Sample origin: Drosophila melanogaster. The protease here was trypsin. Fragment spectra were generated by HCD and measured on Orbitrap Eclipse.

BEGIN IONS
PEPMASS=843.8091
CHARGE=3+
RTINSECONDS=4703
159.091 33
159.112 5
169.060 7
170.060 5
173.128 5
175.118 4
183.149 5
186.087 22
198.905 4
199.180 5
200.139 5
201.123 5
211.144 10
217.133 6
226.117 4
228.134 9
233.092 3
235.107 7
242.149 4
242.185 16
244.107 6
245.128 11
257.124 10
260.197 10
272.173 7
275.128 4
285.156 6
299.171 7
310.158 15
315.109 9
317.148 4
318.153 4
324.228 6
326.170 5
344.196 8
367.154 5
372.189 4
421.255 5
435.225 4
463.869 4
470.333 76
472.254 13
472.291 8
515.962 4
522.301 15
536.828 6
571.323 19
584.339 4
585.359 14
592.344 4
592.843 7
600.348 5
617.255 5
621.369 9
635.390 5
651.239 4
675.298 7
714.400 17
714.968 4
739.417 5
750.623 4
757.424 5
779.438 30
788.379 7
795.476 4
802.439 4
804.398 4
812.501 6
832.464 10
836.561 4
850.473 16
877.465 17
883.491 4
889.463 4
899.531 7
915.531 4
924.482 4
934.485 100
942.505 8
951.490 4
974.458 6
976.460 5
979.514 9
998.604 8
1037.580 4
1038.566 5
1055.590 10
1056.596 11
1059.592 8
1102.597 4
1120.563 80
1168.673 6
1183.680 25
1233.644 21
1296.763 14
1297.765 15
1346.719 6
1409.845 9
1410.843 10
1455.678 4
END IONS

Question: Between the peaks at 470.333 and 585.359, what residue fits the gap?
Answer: The gap amounts to 115.026; the matching residue is aspartate (D) at residue mass 115.027.

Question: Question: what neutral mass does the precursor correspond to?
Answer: The expression (m/z − 1.00728) × 3 evaluates to 2528.405 Da.

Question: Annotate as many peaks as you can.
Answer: y2 260.20, y4 470.33, y5 585.36, y6 714.40, y7 877.47, y8 934.49, y9 1120.56, y10 1233.64, y11 1346.72, b2 242.19, b7 812.50, b8 899.53, b9 998.60, b11 1183.68, b11²⁺ 592.34, b12 1296.76, b13 1409.85, b7-NH3 795.48, internal PL-CO 183.15, internal GQ 186.09, internal VQ-CO 200.14, internal PL 211.14, internal PF-CO 217.13, internal VQ 228.13, internal QL 242.15, internal WG 244.11, internal PF 245.13, internal VGQ 285.16, internal GQL 299.17, internal PLL 324.23, internal DPL 326.17, internal PFV 344.20, internal SVGQ 372.19, internal PFVQ 472.25, internal KPFV 472.29, internal PFVQV 571.32, immonium W 159.09, b12+i 1297.77, b13+i 1410.84

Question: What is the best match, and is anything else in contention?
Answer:
- IKPFVQVSVGQLLWGYEDPLLK - very strong

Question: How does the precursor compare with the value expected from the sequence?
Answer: We calculate m/z 843.8087, so the error is +0.5 ppm.

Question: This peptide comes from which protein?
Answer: Scavenger receptor class B member 1 (emp, Q8IGY0), residues 259 to 280.

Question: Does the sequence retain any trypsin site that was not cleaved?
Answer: None were missed.

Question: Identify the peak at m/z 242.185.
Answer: The peak at m/z 242.185 is assigned to b2, which represents the first 2 residues (IK), charge 1+.